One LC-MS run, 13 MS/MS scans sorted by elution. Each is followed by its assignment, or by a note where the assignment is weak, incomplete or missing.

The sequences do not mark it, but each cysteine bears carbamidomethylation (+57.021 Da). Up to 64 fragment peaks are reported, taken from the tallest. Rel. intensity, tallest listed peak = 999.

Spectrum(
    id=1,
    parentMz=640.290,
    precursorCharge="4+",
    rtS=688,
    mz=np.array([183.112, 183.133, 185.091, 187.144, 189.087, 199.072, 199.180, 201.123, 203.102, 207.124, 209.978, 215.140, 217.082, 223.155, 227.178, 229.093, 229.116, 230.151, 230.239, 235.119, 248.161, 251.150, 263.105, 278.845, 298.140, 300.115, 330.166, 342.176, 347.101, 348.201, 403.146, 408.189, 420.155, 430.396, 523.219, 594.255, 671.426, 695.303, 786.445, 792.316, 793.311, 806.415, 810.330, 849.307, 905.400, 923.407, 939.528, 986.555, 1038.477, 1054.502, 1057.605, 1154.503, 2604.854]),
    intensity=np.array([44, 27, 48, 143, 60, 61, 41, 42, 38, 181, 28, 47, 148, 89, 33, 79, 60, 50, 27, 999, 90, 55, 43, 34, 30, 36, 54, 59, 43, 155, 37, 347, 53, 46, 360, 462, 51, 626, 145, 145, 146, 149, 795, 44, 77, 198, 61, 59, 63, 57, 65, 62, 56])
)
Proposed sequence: PHIQSSHSNHFDFTLDTADCTK
Conf.: 90%
Close rivals: none close
PTMs: only the fixed ones; Calculated mass: 2557.1292 Da; Matched intensity: 80%; Precursor neutral mass: 2557.131 Da
Fragment annotation:
m/z 187.144: internal TL-CO
m/z 189.087: internal DT-CO
m/z 199.072: internal DT-H2O
m/z 201.123: internal LD-CO
m/z 207.124: a2
m/z 215.140: internal TL
m/z 217.082: internal DT
m/z 223.155: internal HI-CO
m/z 229.116: internal LD
m/z 230.151: y2-H2O
m/z 235.119: b2
m/z 248.161: y2
m/z 251.150: internal HI
m/z 263.105: internal FD
m/z 330.166: internal TLD
m/z 347.101: internal ADC
m/z 348.201: b3
m/z 403.146: internal DTAD
m/z 408.189: y3
m/z 523.219: y4
m/z 594.255: y5
m/z 695.303: y6
m/z 792.316: y7-H2O
m/z 793.311: y7-NH3
m/z 810.330: y7
m/z 905.400: y8-H2O
m/z 923.407: y8
m/z 1154.503: y10-NH3

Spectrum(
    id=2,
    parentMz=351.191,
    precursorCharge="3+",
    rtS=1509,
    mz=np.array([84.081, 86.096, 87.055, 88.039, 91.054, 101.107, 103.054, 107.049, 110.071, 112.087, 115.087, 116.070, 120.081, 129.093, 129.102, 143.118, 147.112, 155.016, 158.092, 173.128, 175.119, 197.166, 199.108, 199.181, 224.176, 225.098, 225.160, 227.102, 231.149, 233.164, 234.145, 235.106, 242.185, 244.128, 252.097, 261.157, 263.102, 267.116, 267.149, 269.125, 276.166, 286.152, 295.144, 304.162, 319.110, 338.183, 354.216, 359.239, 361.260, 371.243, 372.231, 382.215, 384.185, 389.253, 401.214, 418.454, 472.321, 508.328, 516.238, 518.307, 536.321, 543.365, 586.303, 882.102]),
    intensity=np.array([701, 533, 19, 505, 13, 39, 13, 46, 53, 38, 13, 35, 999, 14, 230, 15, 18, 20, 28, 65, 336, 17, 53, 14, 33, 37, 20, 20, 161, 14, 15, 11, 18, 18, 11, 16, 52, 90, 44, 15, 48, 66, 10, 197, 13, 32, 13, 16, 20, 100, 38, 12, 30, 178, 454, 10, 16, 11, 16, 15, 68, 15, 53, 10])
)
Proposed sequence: KLFFDPER
Conf.: 99%
Close rivals: none close
PTMs: none; Calculated mass: 1050.5498 Da; Matched intensity: 80%; Protein match: Bifunctional DNA-directed RNA polymerase subunit beta-beta' (rpoBC, O25806); Precursor neutral mass: 1050.551 Da
Fragment annotation:
m/z 84.081: imm K-NH3
m/z 86.096: imm L/I
m/z 88.039: imm D
m/z 101.107: a1
m/z 112.087: imm R-NH3
m/z 120.081: imm F
m/z 158.092: y1-NH3
m/z 175.119: y1
m/z 199.108: internal PE-CO
m/z 224.176: b2-H2O
m/z 225.160: b2-NH3
m/z 227.102: internal PE
m/z 233.164: internal LF-CO
m/z 235.106: internal FD-CO
m/z 242.185: b2
m/z 261.157: internal LF
m/z 263.102: internal FD
m/z 267.149: internal FF-CO
m/z 286.152: y2-H2O
m/z 295.144: internal FF
m/z 304.162: y2
m/z 361.260: a3
m/z 371.243: b3-H2O
m/z 372.231: b3-NH3
m/z 384.185: y3-NH3
m/z 389.253: b3
m/z 401.214: y3
m/z 508.328: a4
m/z 516.238: y4
m/z 518.307: b4-H2O
m/z 536.321: b4

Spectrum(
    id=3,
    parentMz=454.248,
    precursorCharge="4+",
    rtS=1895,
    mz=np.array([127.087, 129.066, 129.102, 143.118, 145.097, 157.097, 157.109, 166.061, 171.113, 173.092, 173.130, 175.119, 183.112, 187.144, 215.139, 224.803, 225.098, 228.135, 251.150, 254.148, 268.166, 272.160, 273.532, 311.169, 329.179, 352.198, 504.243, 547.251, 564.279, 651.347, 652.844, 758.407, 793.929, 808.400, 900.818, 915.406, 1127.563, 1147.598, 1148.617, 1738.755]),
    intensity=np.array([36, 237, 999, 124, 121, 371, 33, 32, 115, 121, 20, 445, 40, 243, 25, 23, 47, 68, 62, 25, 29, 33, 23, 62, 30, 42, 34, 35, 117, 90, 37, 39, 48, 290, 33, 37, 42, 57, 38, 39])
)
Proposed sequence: AGVATIHSLRPFPYER
Conf.: 90%
Close rivals: none close
PTMs: none; Calculated mass: 1812.9635 Da; Matched intensity: 36%; Precursor neutral mass: 1812.963 Da
Fragment annotation:
m/z 129.066: b2
m/z 157.109: y1-H2O
m/z 175.119: y1
m/z 228.135: b3
m/z 254.148: internal VAT-H2O
m/z 272.160: internal VAT
m/z 352.198: internal TIH
m/z 547.251: y4-NH3
m/z 564.279: y4
m/z 651.347: y10^2+
m/z 758.407: y12^2+
m/z 793.929: y13^2+
m/z 808.400: y6
m/z 1147.598: y9-NH3

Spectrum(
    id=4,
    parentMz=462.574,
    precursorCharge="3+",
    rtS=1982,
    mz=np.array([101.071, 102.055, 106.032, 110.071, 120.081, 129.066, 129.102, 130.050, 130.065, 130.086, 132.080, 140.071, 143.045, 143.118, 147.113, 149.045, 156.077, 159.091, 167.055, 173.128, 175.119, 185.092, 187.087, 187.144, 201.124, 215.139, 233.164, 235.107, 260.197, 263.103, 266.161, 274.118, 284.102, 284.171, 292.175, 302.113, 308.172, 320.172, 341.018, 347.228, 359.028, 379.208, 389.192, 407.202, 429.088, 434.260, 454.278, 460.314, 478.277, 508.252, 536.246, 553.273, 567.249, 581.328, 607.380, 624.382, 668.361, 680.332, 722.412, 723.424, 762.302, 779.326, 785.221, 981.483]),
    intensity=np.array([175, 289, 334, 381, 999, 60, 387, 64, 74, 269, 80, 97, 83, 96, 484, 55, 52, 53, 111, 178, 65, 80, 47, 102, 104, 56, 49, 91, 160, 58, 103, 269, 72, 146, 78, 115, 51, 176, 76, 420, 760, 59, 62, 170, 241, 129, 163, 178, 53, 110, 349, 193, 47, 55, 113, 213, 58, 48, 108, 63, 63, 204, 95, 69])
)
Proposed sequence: RYSEQDFISLK
Conf.: 99%
Close rivals: none close
PTMs: none; Calculated mass: 1384.6987 Da; Matched intensity: 47%; Precursor neutral mass: 1384.700 Da
Fragment annotation:
m/z 101.071: imm Q
m/z 102.055: imm E
m/z 120.081: imm F
m/z 129.102: y1-H2O
m/z 130.086: y1-NH3
m/z 147.113: y1
m/z 260.197: y2
m/z 292.175: a2
m/z 320.172: b2
m/z 347.228: y3
m/z 379.208: a3
m/z 389.192: b3-H2O
m/z 407.202: b3
m/z 460.314: y4
m/z 508.252: a4
m/z 536.246: b4
m/z 607.380: y5
m/z 722.412: y6
m/z 762.302: b6-NH3
m/z 779.326: b6

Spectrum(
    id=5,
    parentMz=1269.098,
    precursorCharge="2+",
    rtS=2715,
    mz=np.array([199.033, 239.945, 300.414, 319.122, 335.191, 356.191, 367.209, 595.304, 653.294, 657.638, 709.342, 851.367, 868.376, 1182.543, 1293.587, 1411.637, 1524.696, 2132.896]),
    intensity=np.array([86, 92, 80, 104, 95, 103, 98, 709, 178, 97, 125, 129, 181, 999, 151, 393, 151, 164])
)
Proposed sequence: QLNANENTQITQPDNFNPYTSK
Conf.: 90%
Close rivals: none close
PTMs: none; Calculated mass: 2536.1830 Da; Matched intensity: 66%; Precursor neutral mass: 2536.181 Da
Fragment annotation:
m/z 335.191: y3
m/z 356.191: b3
m/z 595.304: y5
m/z 709.342: y6
m/z 868.376: b8-NH3
m/z 1182.543: y10
m/z 1411.637: y12

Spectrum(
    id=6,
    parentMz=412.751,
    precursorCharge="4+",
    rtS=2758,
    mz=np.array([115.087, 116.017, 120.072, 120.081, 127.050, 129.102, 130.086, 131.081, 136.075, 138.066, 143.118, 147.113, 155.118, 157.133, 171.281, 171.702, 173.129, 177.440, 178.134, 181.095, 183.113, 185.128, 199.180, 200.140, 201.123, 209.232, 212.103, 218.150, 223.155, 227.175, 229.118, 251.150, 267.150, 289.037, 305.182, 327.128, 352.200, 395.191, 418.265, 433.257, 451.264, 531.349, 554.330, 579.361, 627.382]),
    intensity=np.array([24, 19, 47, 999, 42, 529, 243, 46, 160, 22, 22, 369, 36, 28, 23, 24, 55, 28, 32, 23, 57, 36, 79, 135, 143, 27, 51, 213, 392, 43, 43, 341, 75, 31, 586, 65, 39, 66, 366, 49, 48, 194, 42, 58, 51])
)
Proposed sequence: HISIKPNDLVIISAK
Conf.: 99%
Close rivals: none close
PTMs: none; Calculated mass: 1646.9719 Da; Matched intensity: 66%; Protein match: Ribonuclease J (rnj, P56185); Precursor neutral mass: 1646.975 Da
Fragment annotation:
m/z 129.102: y1-H2O
m/z 130.086: y1-NH3
m/z 147.113: y1
m/z 199.180: internal II-CO
m/z 200.140: y2-H2O
m/z 201.123: y2-NH3
m/z 212.103: internal PN
m/z 218.150: y2
m/z 223.155: a2
m/z 227.175: internal II
m/z 229.118: internal DL
m/z 251.150: b2
m/z 305.182: y3
m/z 327.128: internal PND
m/z 418.265: y4
m/z 433.257: b4-H2O
m/z 451.264: b4
m/z 531.349: y5
m/z 579.361: b5

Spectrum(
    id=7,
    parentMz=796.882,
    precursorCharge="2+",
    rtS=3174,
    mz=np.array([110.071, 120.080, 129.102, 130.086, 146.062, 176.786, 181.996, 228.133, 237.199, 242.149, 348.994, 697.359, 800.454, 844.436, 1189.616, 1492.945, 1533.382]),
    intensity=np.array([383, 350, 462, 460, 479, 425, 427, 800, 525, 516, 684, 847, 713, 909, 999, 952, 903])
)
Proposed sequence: MSNATMLFGHIENK
Conf.: 60%
Close rivals: another sequence or form [40%]
Precursor neutral mass: 1591.749 Da
Fragment annotation:
m/z 110.071: imm H
m/z 120.080: imm F
m/z 129.102: y1-H2O
m/z 130.086: y1-NH3
m/z 697.359: y6
m/z 844.436: y7
m/z 1189.616: y10

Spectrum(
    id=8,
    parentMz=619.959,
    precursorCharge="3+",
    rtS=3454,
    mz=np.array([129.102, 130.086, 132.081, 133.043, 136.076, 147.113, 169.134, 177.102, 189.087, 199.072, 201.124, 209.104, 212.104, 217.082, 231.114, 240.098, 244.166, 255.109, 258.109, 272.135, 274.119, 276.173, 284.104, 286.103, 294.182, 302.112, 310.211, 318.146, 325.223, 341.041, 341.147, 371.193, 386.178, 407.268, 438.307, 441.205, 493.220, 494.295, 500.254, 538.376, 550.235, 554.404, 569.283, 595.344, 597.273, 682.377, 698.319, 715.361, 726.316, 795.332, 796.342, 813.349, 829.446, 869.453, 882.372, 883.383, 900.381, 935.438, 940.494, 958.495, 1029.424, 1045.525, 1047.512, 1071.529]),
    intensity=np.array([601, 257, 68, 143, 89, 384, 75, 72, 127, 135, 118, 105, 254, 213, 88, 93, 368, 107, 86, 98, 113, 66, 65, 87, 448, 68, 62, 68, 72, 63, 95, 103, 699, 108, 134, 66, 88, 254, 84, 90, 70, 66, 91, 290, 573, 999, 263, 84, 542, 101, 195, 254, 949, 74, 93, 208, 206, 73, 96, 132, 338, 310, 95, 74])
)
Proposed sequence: DRNPNESSEFSTSLFK
Conf.: 99%
Close rivals: none close
PTMs: none; Calculated mass: 1856.8541 Da; Matched intensity: 73%; Protein match: Glycine--tRNA ligase beta subunit (glyS, A0A7G1HNQ6); Precursor neutral mass: 1856.855 Da
Fragment annotation:
m/z 129.102: y1-H2O
m/z 130.086: y1-NH3
m/z 147.113: y1
m/z 189.087: internal ST
m/z 199.072: internal ES-H2O
m/z 201.124: internal SL
m/z 212.104: internal NP
m/z 217.082: internal ES
m/z 255.109: b2-NH3
m/z 272.135: b2
m/z 276.173: y2-H2O
m/z 294.182: y2
m/z 341.147: internal PNE
m/z 386.178: b3
m/z 407.268: y3
m/z 494.295: y4
m/z 569.283: a5
m/z 595.344: y5
m/z 597.273: b5
m/z 682.377: y6
m/z 698.319: a6
m/z 726.316: b6
m/z 795.332: b7-H2O
m/z 813.349: b7
m/z 829.446: y7
m/z 882.372: b8-H2O
m/z 900.381: b8
m/z 958.495: y8
m/z 1029.424: b9
m/z 1045.525: y9
Probable co-eluting peptide: KPVIVCGDLNVAHNEIDLENPK, 4+, precursor 619.32. Ions: y2 244.166, b3 325.223, b4 438.307, y6 715.361, b8 869.453, y9 1071.529

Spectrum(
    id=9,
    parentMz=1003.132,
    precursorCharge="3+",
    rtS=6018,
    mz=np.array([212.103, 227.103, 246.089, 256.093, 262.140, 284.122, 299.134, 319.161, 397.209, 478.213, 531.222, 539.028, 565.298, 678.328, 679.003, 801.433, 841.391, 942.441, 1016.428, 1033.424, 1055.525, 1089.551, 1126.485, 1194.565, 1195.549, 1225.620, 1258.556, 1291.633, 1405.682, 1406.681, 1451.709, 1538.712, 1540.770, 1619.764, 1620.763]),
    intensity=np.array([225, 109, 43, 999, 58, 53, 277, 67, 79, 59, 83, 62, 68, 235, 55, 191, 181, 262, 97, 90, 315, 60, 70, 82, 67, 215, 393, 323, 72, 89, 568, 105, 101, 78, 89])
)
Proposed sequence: SLQNM[+15.9949]THSTQNPNSPEGLLTYSLDTDK
Conf.: 90%
Close rivals: none close
PTMs: oxidation on M5; Calculated mass: 3006.3877 Da; Matched intensity: 54%; Precursor neutral mass: 3006.374 Da
Fragment annotation:
m/z 212.103: internal NP
m/z 227.103: internal PE
m/z 262.140: y2
m/z 284.122: internal PEG
m/z 299.134: internal PNS
m/z 397.209: internal PEGL
m/z 478.213: y4
m/z 678.328: y6
m/z 841.391: y7
m/z 942.441: y8
m/z 1016.428: b9
m/z 1055.525: y9
m/z 1126.485: b10-H2O
m/z 1225.620: y11
m/z 1258.556: b11
m/z 1451.709: y13

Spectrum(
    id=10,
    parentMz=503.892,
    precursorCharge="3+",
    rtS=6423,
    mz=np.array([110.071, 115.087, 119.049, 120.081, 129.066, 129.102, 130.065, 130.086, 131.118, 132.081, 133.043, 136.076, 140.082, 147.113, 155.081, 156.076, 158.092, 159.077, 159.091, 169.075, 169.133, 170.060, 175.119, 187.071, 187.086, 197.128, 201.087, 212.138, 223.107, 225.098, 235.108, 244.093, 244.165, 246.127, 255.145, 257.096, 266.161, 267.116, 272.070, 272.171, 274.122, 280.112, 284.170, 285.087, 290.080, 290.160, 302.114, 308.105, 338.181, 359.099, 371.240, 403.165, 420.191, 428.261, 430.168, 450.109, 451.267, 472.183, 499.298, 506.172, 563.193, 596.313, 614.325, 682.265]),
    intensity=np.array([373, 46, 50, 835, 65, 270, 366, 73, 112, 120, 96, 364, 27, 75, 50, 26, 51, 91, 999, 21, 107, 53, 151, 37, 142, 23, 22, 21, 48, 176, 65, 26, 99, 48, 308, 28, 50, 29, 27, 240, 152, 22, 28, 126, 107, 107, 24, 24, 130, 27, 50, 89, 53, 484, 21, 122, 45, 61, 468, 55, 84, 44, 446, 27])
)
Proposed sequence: LCECFWDAGVPR
Conf.: 99%
Close rivals: none close
PTMs: only the fixed ones; Calculated mass: 1508.6541 Da; Matched intensity: 61%; Precursor neutral mass: 1508.654 Da
Fragment annotation:
m/z 120.081: imm F
m/z 129.066: internal AG
m/z 133.043: imm C(cam)
m/z 158.092: y1-NH3
m/z 159.077: internal DA-CO
m/z 159.091: imm W
m/z 169.133: internal VP-CO
m/z 175.119: y1
m/z 187.071: internal DA
m/z 197.128: internal VP
m/z 244.093: internal DAG
m/z 246.127: a2
m/z 255.145: y2-NH3
m/z 272.070: internal CE-H2O
m/z 272.171: y2
m/z 274.122: b2
m/z 280.112: internal CF-CO
m/z 290.080: internal CE
m/z 302.114: internal WD
m/z 308.105: internal CF
m/z 371.240: y3
m/z 403.165: b3
m/z 428.261: y4
m/z 450.109: internal CEC
m/z 499.298: y5
m/z 563.193: b4
m/z 596.313: y6-H2O
m/z 614.325: y6

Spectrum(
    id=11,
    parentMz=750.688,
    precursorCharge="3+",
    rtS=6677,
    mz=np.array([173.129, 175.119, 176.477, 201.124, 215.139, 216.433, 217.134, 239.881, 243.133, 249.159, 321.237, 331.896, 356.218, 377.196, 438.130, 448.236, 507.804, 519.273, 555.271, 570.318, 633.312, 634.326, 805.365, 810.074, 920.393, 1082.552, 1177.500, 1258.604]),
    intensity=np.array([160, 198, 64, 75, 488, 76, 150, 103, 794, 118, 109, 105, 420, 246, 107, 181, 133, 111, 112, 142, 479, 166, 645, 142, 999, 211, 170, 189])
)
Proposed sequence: LELVDGQGNFGSIDGDNAAAMR
Conf.: 90%
Close rivals: none close
PTMs: none; Calculated mass: 2249.0383 Da; Matched intensity: 72%; Protein match: DNA gyrase subunit A (gyrA, P48370); Precursor neutral mass: 2249.042 Da
Fragment annotation:
m/z 173.129: internal SI-CO
m/z 175.119: y1
m/z 201.124: internal SI
m/z 215.139: a2
m/z 243.133: b2
m/z 356.218: b3
m/z 377.196: y3
m/z 448.236: y4
m/z 519.273: y5
m/z 570.318: b5
m/z 633.312: y6
m/z 805.365: y8
m/z 920.393: y9

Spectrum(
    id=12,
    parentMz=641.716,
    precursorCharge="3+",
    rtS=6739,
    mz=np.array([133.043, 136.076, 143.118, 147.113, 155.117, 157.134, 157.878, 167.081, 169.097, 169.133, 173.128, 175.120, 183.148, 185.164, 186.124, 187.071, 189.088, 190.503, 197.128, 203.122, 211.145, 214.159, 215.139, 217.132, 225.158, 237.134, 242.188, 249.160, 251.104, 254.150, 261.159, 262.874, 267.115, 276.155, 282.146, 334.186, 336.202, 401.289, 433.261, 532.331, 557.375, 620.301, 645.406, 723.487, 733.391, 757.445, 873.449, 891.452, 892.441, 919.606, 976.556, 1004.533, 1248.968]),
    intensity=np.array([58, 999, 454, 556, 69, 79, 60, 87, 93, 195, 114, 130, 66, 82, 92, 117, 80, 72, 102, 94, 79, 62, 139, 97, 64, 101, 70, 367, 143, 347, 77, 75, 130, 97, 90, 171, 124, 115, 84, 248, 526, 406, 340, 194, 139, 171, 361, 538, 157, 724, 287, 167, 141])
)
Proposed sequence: GRMGAFLASIPVHVVLKK
Conf.: 90%
Close rivals: none close
PTMs: none; Calculated mass: 1922.1288 Da; Matched intensity: 36%; Protein match: Glucokinase (glk, O25731); Precursor neutral mass: 1922.126 Da
Fragment annotation:
m/z 147.113: y1
m/z 334.186: internal PVH
m/z 336.202: internal VHV
m/z 620.301: b6
m/z 645.406: internal PVHVVL
m/z 723.487: y6
m/z 733.391: b7
m/z 873.449: b9-H2O
m/z 891.452: b9
m/z 919.606: y8
m/z 1004.533: b10

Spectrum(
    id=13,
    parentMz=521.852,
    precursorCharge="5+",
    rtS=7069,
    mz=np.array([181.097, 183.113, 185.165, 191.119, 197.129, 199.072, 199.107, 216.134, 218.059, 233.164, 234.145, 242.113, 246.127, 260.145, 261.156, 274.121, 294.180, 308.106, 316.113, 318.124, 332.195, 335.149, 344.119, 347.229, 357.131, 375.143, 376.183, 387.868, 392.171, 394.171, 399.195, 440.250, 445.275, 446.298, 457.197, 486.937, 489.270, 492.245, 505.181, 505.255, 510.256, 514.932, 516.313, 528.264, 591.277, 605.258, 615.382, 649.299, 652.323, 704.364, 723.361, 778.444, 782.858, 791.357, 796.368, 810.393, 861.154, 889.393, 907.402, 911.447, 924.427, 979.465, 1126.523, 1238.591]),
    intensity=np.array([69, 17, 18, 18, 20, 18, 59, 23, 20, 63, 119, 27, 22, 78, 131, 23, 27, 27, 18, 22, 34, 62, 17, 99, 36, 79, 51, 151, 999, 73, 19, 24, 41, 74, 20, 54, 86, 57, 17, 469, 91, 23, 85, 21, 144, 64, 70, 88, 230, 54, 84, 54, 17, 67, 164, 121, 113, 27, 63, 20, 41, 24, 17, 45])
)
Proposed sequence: MKTEDFHHVIDNNLTSAFIGCR
Conf.: 99%
Close rivals: none close
PTMs: only the fixed ones; Calculated mass: 2604.2213 Da; Matched intensity: 50%; Precursor neutral mass: 2604.224 Da
Fragment annotation:
m/z 181.097: b3^2+
m/z 218.059: internal GC
m/z 260.145: b2
m/z 318.124: y2-NH3
m/z 332.195: internal AFI
m/z 335.149: y2
m/z 344.119: internal DNN
m/z 375.143: y3-NH3
m/z 392.171: y3
m/z 505.255: y4
m/z 605.258: b5
m/z 652.323: y5
m/z 723.361: y6
m/z 791.357: b13^2+
m/z 810.393: y7
m/z 889.393: b7
m/z 911.447: y8
m/z 1238.591: b10

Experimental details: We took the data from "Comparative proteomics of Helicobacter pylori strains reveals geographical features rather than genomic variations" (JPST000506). Experimental condition: organism: Helicobacter pylori. The proteins had been digested by trypsin.